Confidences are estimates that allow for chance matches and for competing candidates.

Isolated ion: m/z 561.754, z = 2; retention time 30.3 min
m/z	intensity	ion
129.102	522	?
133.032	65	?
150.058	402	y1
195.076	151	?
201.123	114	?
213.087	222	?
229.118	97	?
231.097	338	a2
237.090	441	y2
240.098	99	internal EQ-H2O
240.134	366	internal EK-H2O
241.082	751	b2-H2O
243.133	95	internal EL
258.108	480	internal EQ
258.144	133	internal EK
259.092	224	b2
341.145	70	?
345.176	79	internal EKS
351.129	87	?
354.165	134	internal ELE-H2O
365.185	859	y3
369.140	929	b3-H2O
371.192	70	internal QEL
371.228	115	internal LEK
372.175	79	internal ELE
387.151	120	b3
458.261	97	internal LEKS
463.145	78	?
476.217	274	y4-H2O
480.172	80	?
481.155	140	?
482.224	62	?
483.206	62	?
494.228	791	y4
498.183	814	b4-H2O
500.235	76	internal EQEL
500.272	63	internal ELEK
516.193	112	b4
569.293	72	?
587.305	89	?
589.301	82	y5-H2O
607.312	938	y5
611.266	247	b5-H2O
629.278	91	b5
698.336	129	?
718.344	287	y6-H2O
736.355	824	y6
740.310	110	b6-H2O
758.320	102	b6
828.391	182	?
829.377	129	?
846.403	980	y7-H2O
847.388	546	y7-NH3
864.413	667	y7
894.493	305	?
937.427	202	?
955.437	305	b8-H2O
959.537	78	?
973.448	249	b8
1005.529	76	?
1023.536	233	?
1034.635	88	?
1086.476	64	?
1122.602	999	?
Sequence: EEQELEKSM - very high
Mods: none
Share of listed intensity explained: 75%
Protein: Targeting protein for Xklp2 (TPX2, Q9ULW0)
Position in protein: 211-219
Neutral mass: 1121.493 Da
Stretches of unproven order: none

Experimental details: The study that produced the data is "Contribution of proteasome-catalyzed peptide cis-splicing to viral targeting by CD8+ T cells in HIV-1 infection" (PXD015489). Sample species: Homo sapiens. Conditions of this sample: strain: C8166; material: T cell line cells; treatment: uninfected; extract: HLA class I-bound peptides (W6/32 immunoprecipitation). Digestion enzyme: none used. Acquisition was done on Orbitrap Fusion Lumos.